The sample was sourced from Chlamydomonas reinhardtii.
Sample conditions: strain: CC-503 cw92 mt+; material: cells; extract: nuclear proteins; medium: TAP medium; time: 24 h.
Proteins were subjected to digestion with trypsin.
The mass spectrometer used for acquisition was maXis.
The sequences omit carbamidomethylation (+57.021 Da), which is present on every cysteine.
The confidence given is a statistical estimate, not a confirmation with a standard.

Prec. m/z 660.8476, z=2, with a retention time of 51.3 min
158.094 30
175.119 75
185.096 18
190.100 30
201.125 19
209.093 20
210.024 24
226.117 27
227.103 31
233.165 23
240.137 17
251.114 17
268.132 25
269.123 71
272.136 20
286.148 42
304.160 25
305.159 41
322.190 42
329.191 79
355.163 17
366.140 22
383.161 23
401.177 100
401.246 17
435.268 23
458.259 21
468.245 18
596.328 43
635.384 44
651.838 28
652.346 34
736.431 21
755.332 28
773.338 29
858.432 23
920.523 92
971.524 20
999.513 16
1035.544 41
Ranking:
* ERDPSTSLLFR (very strong, 99%)
Mods: none
Formula: C57H93N17O19
Monoisotopic mass: 1319.6834 Da
Intensity explained: 63%
Cleavages seen: 9 of 10
Protein's organism: Chlamydomonas reinhardtii
Labelled peaks: b3 = 401.177 | y8 = 920.523 | y1 = 175.119 | b2-NH3 = 269.123 | y5 = 635.384 | y10^2 = 596.328 | b2 = 286.148 | y2 = 322.190 | y2-NH3 = 305.159 | y9 = 1035.544 | p-NH3^2 = 652.346 | y1-NH3 = 158.094 | b7 = 773.338 | p-H2O^2 = 651.838 | b7-H2O = 755.332 | b3-H2O = 383.161 | y3 = 435.268 | y6 = 736.431 | int. RD = 272.136 | b9 = 999.513